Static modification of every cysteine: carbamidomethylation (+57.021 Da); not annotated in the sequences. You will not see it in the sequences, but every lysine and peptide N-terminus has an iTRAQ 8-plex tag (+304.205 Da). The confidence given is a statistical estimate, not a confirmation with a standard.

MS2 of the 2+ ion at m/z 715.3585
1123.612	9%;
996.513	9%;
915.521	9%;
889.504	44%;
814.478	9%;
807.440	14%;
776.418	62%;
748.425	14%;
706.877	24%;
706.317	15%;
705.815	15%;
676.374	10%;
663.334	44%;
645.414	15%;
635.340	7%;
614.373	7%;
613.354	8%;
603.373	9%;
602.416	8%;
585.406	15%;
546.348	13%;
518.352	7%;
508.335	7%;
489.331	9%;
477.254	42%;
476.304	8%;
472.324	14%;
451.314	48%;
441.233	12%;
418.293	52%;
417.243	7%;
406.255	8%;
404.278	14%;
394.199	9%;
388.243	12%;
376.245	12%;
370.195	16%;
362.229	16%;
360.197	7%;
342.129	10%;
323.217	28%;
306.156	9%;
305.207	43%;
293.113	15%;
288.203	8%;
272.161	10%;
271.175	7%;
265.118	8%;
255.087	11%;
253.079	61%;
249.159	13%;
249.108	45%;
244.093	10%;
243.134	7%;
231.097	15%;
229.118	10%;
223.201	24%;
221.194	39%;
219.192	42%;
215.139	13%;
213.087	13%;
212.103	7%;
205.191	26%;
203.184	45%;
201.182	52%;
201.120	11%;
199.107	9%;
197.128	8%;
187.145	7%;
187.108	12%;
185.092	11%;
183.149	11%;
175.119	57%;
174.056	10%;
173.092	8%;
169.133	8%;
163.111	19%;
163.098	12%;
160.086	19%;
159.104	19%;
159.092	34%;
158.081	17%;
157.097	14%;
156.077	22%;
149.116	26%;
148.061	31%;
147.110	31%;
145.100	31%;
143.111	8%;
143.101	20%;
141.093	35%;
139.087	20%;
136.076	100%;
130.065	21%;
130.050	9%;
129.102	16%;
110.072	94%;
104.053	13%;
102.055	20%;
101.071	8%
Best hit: GDWLLYETE
Posterior probability: 0.99
Formula: C59[13C]7H96N13[15N]O21
Theoretical neutral mass: 1428.7080 Da
Precursor mass error: -3.9 ppm
Bond coverage: 7 of 8
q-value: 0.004
Peptide ends: one end was not made by the enzyme
Peak identities:
| m/z | ion |
|---|---|
| 136.076 | imm Y |
| 776.418 | b(4) |
| 249.108 | y(2) |
| 663.334 | b(3) |
| 889.504 | b(5) |
| 477.254 | b(2) |
| 159.092 | imm W |
| 148.061 | y(1) |
| 102.055 | imm E |
| 362.229 | b(1) |
| 231.097 | y(2)-18 |
| 748.425 | a(4) |
| 130.050 | y(1)-18 |
| 635.340 | a(3) |

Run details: Sample from Penaeus vannamei. Experimental condition: material: hepatopancreas; treatment: white spot syndrome virus infection; time: 12 h post infection. Proteins were proteolysed with trypsin. Spectra from Q Exactive HF.